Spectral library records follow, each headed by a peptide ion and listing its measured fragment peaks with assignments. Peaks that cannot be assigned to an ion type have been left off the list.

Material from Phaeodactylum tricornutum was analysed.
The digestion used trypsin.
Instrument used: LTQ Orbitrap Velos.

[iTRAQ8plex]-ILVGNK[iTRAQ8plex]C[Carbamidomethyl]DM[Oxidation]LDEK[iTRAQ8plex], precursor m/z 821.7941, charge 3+
305.210/24% = intact tag
390.300/6% = a1
418.294/54% = b1
451.313/14% = y1
531.380/19% = b2
580.359/11% = y2
630.446/16% = b3
695.380/8% = y3
754.941/9% = b8++
800.461/100% = precursor-CH4SO+++
801.519/5% = b5
816.132/7% = precursor-NH3+++
885.466/7% = y10-CH4SO++
917.463/12% = y10++
934.998/5% = y11-CH4SO++
942.502/4% = b11++
943.007/6% = b11++ M+1
966.992/7% = y11++
991.542/15% = y12-CH4SO++
1023.542/17% = y12++
Confidence: firm, 99%

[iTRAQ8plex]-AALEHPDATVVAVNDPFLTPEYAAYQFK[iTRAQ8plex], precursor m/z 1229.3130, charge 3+
217.133/8% = internal-PF-CO
227.103/4% = internal-PE
245.129/13% = internal-PF
358.212/11% = internal-PFL
360.157/4% = internal-DPF
376.244/8% = b1
390.163/4% = internal-PEY
447.284/4% = b2
451.314/17% = y1
459.259/8% = internal-PFLT
519.782/9% = b7++
555.298/12% = b8++
560.365/7% = b3
596.813/27% = b9-H2O++
598.385/17% = y2
605.820/37% = b9++
646.348/28% = b10-H2O++
655.355/41% = b10++
689.409/17% = b4
704.889/49% = b11++
709.421/5% = y3-NH3
710.878/8% = y9++
726.444/14% = y3
740.406/62% = b12++
789.939/20% = b13++
798.480/6% = a5
826.470/33% = b5
846.962/8% = b14++
889.505/18% = y4
895.976/8% = b15-NH3++
904.477/52% = b15++
953.003/7% = b16++
960.543/18% = y5
1018.032/4% = b17-NH3++
1026.539/10% = b17++
1031.580/15% = y6
1038.545/8% = b7
1125.093/4% = b19-NH3++
1194.653/9% = y7
1210.641/6% = b9
1309.706/11% = b10
1408.775/16% = b11
1420.736/100% = y9
1479.809/14% = b12
1521.790/23% = y10
1578.856/10% = b13
1634.867/5% = y11
1692.906/8% = b14
1807.936/17% = b15
1878.990/9% = y13
Confidence: firm, 99%

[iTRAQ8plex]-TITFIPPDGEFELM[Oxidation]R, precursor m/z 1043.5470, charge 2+
158.093/4% = y1-NH3
175.119/23% = y1
305.209/7% = intact tag
310.139/5% = internal-PPD
371.239/12% = y3-CH4SO
378.262/4% = a1
406.258/51% = b1
491.343/10% = a2
496.204/11% = internal-PPDGE
501.333/10% = b2-H2O
519.342/25% = b2
592.400/5% = a3
602.378/29% = b3-H2O
620.389/38% = b3
643.273/6% = internal-PPDGEF
739.466/21% = a4
749.449/24% = b4-H2O
767.458/45% = b4
833.415/90% = y7-CH4SO
852.545/5% = a5
880.539/19% = b5
897.409/5% = y7
948.443/8% = y8-CH4SO
1045.492/13% = y9-CH4SO
1142.547/100% = y10-CH4SO
1206.538/5% = y10
1255.629/11% = y11-CH4SO
1402.693/11% = y12-CH4SO
1503.746/19% = y13-CH4SO
1616.833/11% = y14-CH4SO
Confidence: firm, 99%